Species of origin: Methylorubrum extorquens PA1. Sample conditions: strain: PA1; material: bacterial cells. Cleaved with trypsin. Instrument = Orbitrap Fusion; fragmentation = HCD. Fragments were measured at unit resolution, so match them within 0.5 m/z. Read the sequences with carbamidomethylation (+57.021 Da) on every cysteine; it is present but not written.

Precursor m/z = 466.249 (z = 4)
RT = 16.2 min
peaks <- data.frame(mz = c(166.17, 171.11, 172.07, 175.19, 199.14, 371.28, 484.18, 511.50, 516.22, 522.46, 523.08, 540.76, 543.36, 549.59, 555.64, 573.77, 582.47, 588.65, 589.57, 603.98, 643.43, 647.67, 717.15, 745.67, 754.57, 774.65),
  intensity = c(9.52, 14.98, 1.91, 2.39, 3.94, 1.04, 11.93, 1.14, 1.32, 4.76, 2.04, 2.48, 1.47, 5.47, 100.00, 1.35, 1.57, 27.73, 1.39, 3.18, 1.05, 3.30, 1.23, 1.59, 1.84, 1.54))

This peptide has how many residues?
17 residues long.

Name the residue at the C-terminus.
Residue: arginine (R).

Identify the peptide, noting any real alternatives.
VVVDRSPSSSSTTVERR - near certain, 99%

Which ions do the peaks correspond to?
555.64 y10^2+ or y15^3+, 588.65 y16^3+, 171.11 a2, 484.18 y13^3+, 166.17 y2^2+, 522.46 y14^3+, 199.14 b2, 647.67 y12^2+, 603.98 y11^2+, 175.19 y1

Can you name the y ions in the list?
y1, y2, y11, y12, y13, y14 and y16.

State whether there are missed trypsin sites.
Number missed: 2, directly after R5 and R16.

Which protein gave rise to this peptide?
Secreted protein (KEC54_17130, A0AAX3WBC0), residues 35 to 51 (not unique: other genes encoding it, 1).